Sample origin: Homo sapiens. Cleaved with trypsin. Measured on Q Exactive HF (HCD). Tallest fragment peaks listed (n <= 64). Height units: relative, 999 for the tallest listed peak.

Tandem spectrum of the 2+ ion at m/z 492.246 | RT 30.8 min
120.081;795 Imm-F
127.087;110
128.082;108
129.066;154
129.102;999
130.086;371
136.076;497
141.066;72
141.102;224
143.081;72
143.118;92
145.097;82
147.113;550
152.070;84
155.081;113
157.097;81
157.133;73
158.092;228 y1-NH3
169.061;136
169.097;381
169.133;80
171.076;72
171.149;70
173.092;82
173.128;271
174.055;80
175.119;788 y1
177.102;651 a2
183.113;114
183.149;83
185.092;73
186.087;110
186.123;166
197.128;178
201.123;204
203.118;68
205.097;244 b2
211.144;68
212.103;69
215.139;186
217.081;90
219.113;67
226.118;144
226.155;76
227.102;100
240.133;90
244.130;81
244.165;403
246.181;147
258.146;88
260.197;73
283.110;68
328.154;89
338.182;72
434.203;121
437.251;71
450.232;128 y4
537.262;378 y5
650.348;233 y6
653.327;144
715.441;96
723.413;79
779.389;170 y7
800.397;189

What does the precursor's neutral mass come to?
982.477 Da, where the mass equals 2 times (m/z − 1.00728).

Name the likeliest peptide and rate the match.
GFELSSSTR
Certainty: 99%

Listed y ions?
y1, y4, y5, y6 and y7.

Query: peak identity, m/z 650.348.
m/z 650.348 represents y6, namely the last 6 residues (LSSSTR), charge 1+.

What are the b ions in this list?
b2.

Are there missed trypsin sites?
Count: 0.